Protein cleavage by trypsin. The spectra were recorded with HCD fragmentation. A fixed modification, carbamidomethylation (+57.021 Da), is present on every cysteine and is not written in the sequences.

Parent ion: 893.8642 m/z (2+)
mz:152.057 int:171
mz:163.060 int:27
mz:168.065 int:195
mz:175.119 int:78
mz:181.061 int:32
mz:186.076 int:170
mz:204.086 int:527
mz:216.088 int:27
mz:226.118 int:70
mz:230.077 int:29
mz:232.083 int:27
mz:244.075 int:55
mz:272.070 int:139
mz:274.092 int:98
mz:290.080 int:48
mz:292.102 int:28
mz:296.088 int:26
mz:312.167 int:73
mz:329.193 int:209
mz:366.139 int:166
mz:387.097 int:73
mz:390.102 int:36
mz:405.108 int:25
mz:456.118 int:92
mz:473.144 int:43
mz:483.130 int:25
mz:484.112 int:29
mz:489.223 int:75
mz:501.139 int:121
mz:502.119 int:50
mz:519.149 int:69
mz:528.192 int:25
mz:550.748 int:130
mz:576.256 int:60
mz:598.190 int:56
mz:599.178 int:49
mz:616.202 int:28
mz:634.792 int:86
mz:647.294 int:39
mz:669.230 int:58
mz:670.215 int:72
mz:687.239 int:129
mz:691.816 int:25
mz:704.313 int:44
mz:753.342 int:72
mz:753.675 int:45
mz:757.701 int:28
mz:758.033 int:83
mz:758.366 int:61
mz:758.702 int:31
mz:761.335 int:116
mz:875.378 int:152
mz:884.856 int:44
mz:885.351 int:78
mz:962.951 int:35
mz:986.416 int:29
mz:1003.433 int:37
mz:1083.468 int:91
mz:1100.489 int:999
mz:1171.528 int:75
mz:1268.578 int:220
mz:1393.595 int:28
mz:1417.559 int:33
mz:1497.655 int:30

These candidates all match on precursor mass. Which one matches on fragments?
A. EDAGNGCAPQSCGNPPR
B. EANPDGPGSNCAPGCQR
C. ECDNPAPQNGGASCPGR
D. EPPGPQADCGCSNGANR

Answer: C, ECDNPAPQNGGASCPGR. How many b and y ions match? 1 for A, 1 for B, 21 for C and 1 for D.

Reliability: 0.99
Peak annotations:
- 1100.49: y11
- 1268.58: y13
- 329.19: y3
- 875.38: y9
- 272.07: b2-18
- 550.75: y11^2
- 687.24: b6
- 501.14: b4-18
- 761.34: y8
- 1083.47: y11-17
- 634.79: y13^2
- 175.12: y1
- 885.35: prec-17^2
- 1171.53: y12
- 489.22: y4
- 387.10: b3-18
- 312.17: y3-17
- 670.22: b6-17
- 226.12: int(PQ)
- 519.15: b4
- 576.26: y5
- 669.23: b6-18
- 598.19: b5-18
- 502.12: b4-17
- 599.18: b5-17
- 290.08: b2
- 704.31: y7
- 884.86: prec-18^2
- 647.29: y6
- 1003.43: y10
- 1497.66: y15
- 986.42: y10-17
- 230.08: int(DN)
- 616.20: b5
- 405.11: b3
- 691.82: y14^2